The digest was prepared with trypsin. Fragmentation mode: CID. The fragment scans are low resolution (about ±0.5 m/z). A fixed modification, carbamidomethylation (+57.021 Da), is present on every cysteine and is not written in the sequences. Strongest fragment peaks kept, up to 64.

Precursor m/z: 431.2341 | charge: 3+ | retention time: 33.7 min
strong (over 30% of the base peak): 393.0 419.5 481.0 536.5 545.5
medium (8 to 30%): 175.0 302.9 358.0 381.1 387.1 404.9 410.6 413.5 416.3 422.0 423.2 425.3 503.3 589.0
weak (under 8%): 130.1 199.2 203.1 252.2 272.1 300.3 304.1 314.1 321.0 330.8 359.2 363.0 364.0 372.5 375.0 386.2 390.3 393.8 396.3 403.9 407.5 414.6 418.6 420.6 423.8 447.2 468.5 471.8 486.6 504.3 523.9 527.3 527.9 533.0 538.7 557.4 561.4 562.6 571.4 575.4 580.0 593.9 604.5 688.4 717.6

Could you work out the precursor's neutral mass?
By the relation M = (m/z − 1.00728) × 3, M is 1290.680 Da.

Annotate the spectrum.
mz,ion
416.3,y3
503.3,y4
604.5,y5
302.9,y5++
717.6,y6
423.2,y7++
481.0,y8++
545.5,y9++
589.0,y10++
393.0,y10+++
203.1,b2
447.2,b4
688.4,b6
536.5,y9-H2O++
314.1,b3-H2O
175.0,y1 or a2
425.3,precursor-H2O+++
504.3,y4 M+1

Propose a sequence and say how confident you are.
DSEDKLTSIKR
Estimated confidence: secure
Could also be: none

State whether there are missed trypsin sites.
missed=2; after K5 and K10.

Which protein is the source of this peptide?
Polyribonucleotide nucleotidyltransferase (NWMN_0470, A0A0H3K746), residues 110 to 120.

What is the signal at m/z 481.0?
The annotation at m/z 481.0 is y8++, which stands for the last 8 residues (DKLTSIKR), charge 2+.

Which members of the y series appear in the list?
y3, y4, y5, y6, y7, y8, y9 and y10.